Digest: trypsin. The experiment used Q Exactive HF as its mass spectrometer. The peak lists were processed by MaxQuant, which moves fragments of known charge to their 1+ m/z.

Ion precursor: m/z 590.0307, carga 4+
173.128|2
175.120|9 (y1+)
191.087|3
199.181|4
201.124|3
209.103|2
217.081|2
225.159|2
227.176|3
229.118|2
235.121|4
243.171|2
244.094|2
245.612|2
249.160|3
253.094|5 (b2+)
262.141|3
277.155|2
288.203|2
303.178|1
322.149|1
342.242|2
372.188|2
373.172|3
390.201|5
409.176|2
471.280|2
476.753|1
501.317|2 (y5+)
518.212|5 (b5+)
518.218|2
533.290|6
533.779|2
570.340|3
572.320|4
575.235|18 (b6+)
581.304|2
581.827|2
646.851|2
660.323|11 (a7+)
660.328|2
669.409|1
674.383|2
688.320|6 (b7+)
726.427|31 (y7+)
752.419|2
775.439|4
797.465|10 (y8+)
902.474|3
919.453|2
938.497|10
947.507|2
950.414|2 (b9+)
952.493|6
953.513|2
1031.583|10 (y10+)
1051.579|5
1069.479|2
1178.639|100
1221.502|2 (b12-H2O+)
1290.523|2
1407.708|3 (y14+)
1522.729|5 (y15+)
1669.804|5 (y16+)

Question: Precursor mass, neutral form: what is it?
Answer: 2356.094 Da, obtained as 4 × (m/z − 1.00728).

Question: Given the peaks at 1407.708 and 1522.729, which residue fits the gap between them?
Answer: The peaks are 115.021 apart, matching aspartate (D) with residue mass 115.027.

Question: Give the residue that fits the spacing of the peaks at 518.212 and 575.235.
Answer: The two peaks differ by 57.023; this matches glycine (G), residue mass 57.021.

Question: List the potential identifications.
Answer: {"DHGAHGIFDDSSSPHAPQAALAR": "near certain, 99%"}

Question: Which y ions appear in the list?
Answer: y1, y5, y7, y8, y10, y14, y15 and y16.

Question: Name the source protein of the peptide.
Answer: Fatty acyl-CoA reductase (acr3, A0ABY3ZE03), residues 294 to 316.